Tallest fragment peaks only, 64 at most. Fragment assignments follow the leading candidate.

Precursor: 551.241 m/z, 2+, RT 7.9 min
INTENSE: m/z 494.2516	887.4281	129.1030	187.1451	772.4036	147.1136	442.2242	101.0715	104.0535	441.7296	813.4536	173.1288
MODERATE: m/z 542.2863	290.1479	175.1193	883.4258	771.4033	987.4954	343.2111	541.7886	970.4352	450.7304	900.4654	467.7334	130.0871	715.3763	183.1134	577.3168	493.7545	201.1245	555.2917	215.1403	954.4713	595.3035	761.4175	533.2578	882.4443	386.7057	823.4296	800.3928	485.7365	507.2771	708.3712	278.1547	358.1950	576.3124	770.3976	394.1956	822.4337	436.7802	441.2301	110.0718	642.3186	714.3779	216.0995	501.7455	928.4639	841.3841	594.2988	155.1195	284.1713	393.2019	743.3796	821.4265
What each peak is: y(1) +K (147.1136), y(2) +H (284.1713), y(8) (970.4352), y(1)-H2O (129.1030), y(1)-NH3 (130.0871), M immonium (104.0535), H immonium (110.0718)
Possible identities:
#1 MSDSYYAHK | 90%
Modifications: none
Chemical formula: C48H68N12O16S
Calculated mass: 1100.4597 Da
Matched intensity: 15%
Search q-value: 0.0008
Protein: Cell wall-associated hydrolase, invasion-associated protein (DEACI_1813, A0A8S0X4X6)
Position in protein: 223-231
Protein's organism: Acididesulfobacillus acetoxydans
Order not shown by the fragments: S2-A7
Probably mixed in: TLSGTSPDPAR, charge 2, m/z 551.28; its peaks: y(1) (175.1193), b(2) (215.1403), y(3) (343.2111), y(5) (555.2917), y(6) (642.3186), y(8) (800.3928)

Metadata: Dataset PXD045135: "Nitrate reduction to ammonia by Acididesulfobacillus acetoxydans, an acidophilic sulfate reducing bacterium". The sample was sourced from Acididesulfobacillus acetoxydans. Experimental condition: strain: DSM 29876; material: cells; medium: anoxic basal medium with glycerol and yeast extract; time: mid-exponential phase; treatment: nitrate as electron acceptor (20 mM nitrate). Proteins were digested with trypsin. MS/MS on Orbitrap Exploris 480, fragmentation by HCD.